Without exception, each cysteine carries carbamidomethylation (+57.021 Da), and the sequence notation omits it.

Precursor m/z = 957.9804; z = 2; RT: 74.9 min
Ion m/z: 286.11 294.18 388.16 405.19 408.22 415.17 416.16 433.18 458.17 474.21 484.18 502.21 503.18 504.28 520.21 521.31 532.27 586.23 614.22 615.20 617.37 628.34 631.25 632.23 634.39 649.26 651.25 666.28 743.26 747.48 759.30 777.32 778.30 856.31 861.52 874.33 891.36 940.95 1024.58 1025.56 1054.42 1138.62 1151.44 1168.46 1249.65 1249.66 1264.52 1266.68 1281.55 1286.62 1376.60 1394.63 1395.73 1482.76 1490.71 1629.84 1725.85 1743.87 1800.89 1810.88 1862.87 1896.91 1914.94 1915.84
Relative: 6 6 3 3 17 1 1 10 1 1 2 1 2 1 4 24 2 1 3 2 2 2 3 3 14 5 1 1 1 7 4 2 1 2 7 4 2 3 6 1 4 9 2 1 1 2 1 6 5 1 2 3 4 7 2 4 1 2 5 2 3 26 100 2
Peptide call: NGNFSEQNYNLLLNFK (fairly high)
Calculated mass: 1913.9272 Da
Precursor error: +10.0 ppm
Cleavages seen: 14 of 15
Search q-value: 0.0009
Protein match: SusC-like TonB-dependent receptor (Fjoh_0403, A5FMY7)
Labelled peaks: 294.18 -> y2, 408.22 -> y3, 521.31 -> y4, 634.39 -> y5, 747.48 -> y6, 861.52 -> y7, 1024.58 -> y8, 1138.62 -> y9, 1266.68 -> y10, 1395.73 -> y11, 1482.76 -> y12, 1629.84 -> y13, 1743.87 -> y14, 1800.89 -> y15, 286.11 -> b3, 433.18 -> b4, 520.21 -> b5, 649.26 -> b6, 777.32 -> b7, 891.36 -> b8, 1054.42 -> b9, 1168.46 -> b10, 1281.55 -> b11, 1394.63 -> b12, 504.28 -> y4-NH3, 617.37 -> y5-NH3, 1249.65 -> y10-NH3, 1725.85 -> y14-H2O, 415.17 -> b4-H2O, 416.16 -> b4-NH3, 502.21 -> b5-H2O, 503.18 -> b5-NH3, 631.25 -> b6-H2O, 632.23 -> b6-NH3, 759.30 -> b7-H2O, 874.33 -> b8-NH3, 1151.44 -> b10-NH3, 1264.52 -> b11-NH3, 405.19 -> a4, 1914.94 -> prec

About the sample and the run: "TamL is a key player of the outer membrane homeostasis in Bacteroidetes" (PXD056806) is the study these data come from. Sample: Flavobacterium johnsoniae. The sample: medium: CYE medium. Proteins were proteolysed with trypsin. Tandem mass spectra were obtained on timsTOF Pro.